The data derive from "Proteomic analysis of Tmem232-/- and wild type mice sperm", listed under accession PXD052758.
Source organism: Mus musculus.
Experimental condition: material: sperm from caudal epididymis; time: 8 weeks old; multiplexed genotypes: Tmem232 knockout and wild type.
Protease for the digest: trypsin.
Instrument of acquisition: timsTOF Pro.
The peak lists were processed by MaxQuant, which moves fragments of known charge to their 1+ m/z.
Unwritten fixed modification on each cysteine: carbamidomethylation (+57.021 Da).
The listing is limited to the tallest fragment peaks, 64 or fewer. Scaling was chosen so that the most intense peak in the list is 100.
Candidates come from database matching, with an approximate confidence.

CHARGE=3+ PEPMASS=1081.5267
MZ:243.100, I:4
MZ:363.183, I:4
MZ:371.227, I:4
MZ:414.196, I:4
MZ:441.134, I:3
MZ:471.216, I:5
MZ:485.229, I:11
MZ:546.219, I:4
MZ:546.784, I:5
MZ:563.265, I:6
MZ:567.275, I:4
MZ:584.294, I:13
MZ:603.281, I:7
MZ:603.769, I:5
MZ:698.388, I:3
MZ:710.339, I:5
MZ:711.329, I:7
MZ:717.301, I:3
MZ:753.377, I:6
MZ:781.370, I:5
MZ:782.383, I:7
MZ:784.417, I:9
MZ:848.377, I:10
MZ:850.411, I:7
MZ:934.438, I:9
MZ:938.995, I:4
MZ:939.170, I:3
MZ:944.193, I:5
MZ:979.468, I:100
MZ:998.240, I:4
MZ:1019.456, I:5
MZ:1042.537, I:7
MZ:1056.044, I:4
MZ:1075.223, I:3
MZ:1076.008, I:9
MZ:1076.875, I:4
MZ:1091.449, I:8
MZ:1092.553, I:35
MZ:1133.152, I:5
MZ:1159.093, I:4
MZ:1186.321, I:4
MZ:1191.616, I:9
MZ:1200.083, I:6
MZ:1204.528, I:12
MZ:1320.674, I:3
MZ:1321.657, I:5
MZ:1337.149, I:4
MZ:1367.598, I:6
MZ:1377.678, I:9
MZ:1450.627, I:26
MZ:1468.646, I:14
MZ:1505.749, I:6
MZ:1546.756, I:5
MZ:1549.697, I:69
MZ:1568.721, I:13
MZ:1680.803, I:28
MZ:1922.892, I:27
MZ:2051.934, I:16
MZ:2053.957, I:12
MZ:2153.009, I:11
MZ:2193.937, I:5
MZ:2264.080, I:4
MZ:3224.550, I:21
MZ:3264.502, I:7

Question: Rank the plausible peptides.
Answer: PSSTVMNMNEIYTVLGQGEVLPTAFEASEK
Certainty: very strong

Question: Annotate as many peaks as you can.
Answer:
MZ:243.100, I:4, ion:?
MZ:363.183, I:4, ion:y(3)
MZ:371.227, I:4, ion:int. TVLG
MZ:414.196, I:4, ion:int. QGEV
MZ:441.134, I:3, ion:?
MZ:471.216, I:5, ion:?
MZ:485.229, I:11, ion:?
MZ:546.219, I:4, ion:?
MZ:546.784, I:5, ion:y(10)++
MZ:563.265, I:6, ion:y(5)
MZ:567.275, I:4, ion:?
MZ:584.294, I:13, ion:?
MZ:603.281, I:7, ion:b(6)
MZ:603.769, I:5, ion:?
MZ:698.388, I:3, ion:?
MZ:710.339, I:5, ion:y(6)
MZ:711.329, I:7, ion:?
MZ:717.301, I:3, ion:?
MZ:753.377, I:6, ion:y(14)++
MZ:781.370, I:5, ion:y(7)
MZ:782.383, I:7, ion:?
MZ:784.417, I:9, ion:?
MZ:848.377, I:10, ion:b(8)
MZ:850.411, I:7, ion:?
MZ:934.438, I:9, ion:?
MZ:938.995, I:4, ion:?
MZ:939.170, I:3, ion:?
MZ:944.193, I:5, ion:?
MZ:979.468, I:100, ion:y(9)
MZ:998.240, I:4, ion:?
MZ:1019.456, I:5, ion:?
MZ:1042.537, I:7, ion:?
MZ:1056.044, I:4, ion:?
MZ:1075.223, I:3, ion:?
MZ:1076.008, I:9, ion:?
MZ:1076.875, I:4, ion:?
MZ:1091.449, I:8, ion:b(10)
MZ:1092.553, I:35, ion:y(10)
MZ:1133.152, I:5, ion:?
MZ:1159.093, I:4, ion:?
MZ:1186.321, I:4, ion:?
MZ:1191.616, I:9, ion:y(11)
MZ:1200.083, I:6, ion:?
MZ:1204.528, I:12, ion:b(11)
MZ:1320.674, I:3, ion:y(12)
MZ:1321.657, I:5, ion:?
MZ:1337.149, I:4, ion:?
MZ:1367.598, I:6, ion:b(12)
MZ:1377.678, I:9, ion:y(13)
MZ:1450.627, I:26, ion:b(13)-H2O
MZ:1468.646, I:14, ion:b(13)
MZ:1505.749, I:6, ion:y(14)
MZ:1546.756, I:5, ion:?
MZ:1549.697, I:69, ion:b(14)-H2O
MZ:1568.721, I:13, ion:?
MZ:1680.803, I:28, ion:b(15)
MZ:1922.892, I:27, ion:b(18)
MZ:2051.934, I:16, ion:b(19)
MZ:2053.957, I:12, ion:?
MZ:2153.009, I:11, ion:?
MZ:2193.937, I:5, ion:?
MZ:2264.080, I:4, ion:b(21)
MZ:3224.550, I:21, ion:?
MZ:3264.502, I:7, ion:?

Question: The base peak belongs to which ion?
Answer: The ion y(9) accounts for m/z 979.468: the last 9 residues (PTAFEASEK), charge 1+.